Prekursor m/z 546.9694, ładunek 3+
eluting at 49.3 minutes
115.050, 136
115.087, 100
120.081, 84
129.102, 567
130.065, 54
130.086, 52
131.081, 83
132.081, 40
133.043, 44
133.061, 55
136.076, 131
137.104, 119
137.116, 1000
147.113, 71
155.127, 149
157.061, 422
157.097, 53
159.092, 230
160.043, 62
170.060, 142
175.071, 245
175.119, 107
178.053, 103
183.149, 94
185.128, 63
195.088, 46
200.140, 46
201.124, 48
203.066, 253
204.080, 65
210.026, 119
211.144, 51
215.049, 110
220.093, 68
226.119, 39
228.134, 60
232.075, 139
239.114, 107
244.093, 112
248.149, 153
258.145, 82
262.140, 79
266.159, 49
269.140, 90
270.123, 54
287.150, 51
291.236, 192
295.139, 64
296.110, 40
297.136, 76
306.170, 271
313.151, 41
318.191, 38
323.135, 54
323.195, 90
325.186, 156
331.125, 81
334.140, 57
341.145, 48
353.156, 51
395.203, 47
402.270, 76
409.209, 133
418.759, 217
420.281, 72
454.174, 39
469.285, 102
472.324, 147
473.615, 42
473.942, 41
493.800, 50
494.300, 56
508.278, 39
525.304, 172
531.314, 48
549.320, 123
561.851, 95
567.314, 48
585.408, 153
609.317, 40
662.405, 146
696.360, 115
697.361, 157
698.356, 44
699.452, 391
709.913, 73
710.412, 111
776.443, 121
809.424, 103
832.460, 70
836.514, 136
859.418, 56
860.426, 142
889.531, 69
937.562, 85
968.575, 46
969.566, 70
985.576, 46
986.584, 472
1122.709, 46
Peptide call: SDQWK(+8.01)PLNLEEK(+8.01)K(+8.01) 0.99
Molecular formula: C54[13C]18H115N13[15N]6O23
Calculated mass: 1637.8839 Da
Mass error: +1.5 ppm
Intensity explained: 37%
Protein: Eukaryotic translation initiation factor 4 gamma 1 (EIF4G1, Q04637)
Labelled peaks: 137.116 y(1)-H2O, 155.127 y(1), 159.092 immonium W, 175.071 a(2), 203.066 b(2), 266.159 y(4)-H2O 2+, 291.236 y(2), 323.195 y(5)-NH3 2+, 325.186 PLN internal, 331.125 b(3), 395.203 EEK(+8.01) internal, 402.270 y(3)-H2O, 420.281 y(3), 493.800 y(8) 2+, 494.300 y(8) 2+ isotope, 531.314 y(4)-H2O, 549.320 y(4), 561.851 y(9) 2+, 567.314 PLNLE internal, 662.405 y(5), 696.360 PLNLEE internal, 709.913 y(11)-H2O 2+, 710.412 y(11)-NH3 2+, 776.443 y(6), 889.531 y(7), 968.575 y(8)-H2O, 969.566 y(8)-NH3, 986.584 y(8)

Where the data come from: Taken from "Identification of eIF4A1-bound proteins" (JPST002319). In terms of species, the sample is from Homo sapiens. Sample conditions: strain: HEK293; material: cells; extract: streptavidin pulldown; silac mix: light naive cells vs heavy SBP-tagged eIF4A1-expressing cells. Enzyme used for proteolysis: trypsin. These spectra were measured on Q Exactive.